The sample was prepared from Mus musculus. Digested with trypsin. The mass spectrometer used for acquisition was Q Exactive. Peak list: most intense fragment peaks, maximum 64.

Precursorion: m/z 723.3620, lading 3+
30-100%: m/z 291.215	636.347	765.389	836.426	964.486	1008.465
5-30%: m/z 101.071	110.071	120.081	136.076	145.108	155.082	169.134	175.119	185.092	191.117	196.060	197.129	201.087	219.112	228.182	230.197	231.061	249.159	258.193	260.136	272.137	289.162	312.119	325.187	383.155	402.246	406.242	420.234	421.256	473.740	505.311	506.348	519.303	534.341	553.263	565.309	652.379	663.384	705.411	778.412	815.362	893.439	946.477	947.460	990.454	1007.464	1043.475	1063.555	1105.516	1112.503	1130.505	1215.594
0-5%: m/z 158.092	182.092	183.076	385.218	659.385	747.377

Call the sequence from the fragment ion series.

The precursor has m/z 723.3620 and charge 3+, which gives a neutral mass of 2167.064 Da.

For the y series, read from the C-terminus and start from water plus a proton (19.018):
y1 175.119: +156.101 = R
y2 289.162: +114.043 = N
y3 402.246: +113.084 = L/I
y4 565.309: +163.063 = Y
y5 636.347: +71.038 = A
y6 765.389: +129.042 = E
y7 836.426: +71.037 = A
y8 964.486: +128.060 = Q
y9 1063.555: +99.069 = V
Beyond the last y ion, up to the whole peptide (MH+): 1104.52 = an unassigned stretch

The b ladder begins at 1.007 (a proton) and is read from the N-terminus:
b1 258.193: +257.186 = L/I with the terminal +144.10
b2 421.256: +163.063 = Y
b3 534.341: +113.085 = L/I
b4 663.384: +129.043 = E
b5 778.412: +115.028 = D
b6 893.439: +115.027 = D
b7 1008.465: +115.026 = D
b8 1105.516: +97.051 = P

Spectrum assigned to [iTRAQ4plex]-LYLEDDDPVQAEAYINR (calc. 2167.056 Da). Caveat: nothing in these steps tells L from I.

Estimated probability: 99%
Assignments:
101.07 Imm-Q
136.08 Imm-Y
145.11 tag ion
158.09 y1-NH3
169.13 internal PV-CO
175.12 y1
183.08 internal AE-H2O
197.13 internal PV
201.09 internal AE
230.20 a1
231.06 internal DD
258.19 b1
272.14 y2-NH3
289.16 y2
325.19 internal PVQ
385.22 y3-NH3
402.25 y3
421.26 b2
473.74 y8-H2O²⁺
506.35 a3
534.34 b3
565.31 y4
636.35 y5
663.38 b4
747.38 y6-H2O
765.39 y6
778.41 b5
836.43 y7
893.44 b6
946.48 y8-H2O
947.46 y8-NH3
964.49 y8
990.45 b7-H2O
1008.47 b7
1063.56 y9
1105.52 b8